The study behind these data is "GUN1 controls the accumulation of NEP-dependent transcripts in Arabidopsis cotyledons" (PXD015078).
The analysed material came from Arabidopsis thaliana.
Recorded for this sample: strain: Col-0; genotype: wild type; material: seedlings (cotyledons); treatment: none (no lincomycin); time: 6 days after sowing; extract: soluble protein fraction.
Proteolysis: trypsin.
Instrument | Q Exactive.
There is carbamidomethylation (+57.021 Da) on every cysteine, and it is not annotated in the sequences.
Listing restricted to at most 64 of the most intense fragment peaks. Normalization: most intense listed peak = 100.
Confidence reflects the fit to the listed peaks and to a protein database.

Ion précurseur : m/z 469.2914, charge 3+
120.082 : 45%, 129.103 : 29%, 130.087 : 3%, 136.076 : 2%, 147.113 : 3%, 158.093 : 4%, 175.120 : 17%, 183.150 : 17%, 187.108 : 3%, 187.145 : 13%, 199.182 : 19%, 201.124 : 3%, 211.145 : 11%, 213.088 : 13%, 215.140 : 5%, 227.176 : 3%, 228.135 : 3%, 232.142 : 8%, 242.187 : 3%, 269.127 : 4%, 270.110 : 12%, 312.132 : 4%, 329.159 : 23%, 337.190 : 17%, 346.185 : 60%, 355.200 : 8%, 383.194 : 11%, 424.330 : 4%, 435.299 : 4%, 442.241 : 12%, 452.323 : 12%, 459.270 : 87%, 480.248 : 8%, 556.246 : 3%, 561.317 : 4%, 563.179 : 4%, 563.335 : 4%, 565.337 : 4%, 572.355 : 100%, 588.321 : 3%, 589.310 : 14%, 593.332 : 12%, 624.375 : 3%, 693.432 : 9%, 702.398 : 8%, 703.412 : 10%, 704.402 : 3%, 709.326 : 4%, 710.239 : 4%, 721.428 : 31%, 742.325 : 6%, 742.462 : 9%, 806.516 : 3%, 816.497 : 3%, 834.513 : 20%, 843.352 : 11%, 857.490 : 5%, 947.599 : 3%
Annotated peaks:
175.120  y1 +R
232.142  y2 +G
346.185  y3 +N
459.270  y4 +I
572.355  y5 +L
742.462  y7 +GI
857.490  y8 +D
242.187  b2 +KL
452.323  b4 +PL
721.428  b7 +PDG
834.513  b8 +I
947.599  b9 +L
158.093  y1-17
329.159  y3-17
442.241  y4-17
435.299  b4-17
703.412  b7-18
704.402  b7-17
816.497  b8-18
424.330  a4
693.432  a7
806.516  a8
183.150  int. LP-28
199.182  int. IL-28
211.145  int. LP
213.088  int. PD
227.176  int. IL
228.135  int. IN
270.110  int. PDG
383.194  int. LPDG
480.248  int. PLPDG
593.332  int. PLPDGI
Matches:
* KLPLPDGILINGR - almost certain, 99%
Modified residues: none
Precursor error: +5.0 ppm
Explained intensity: 72%
Bonds covered: 10 of 12
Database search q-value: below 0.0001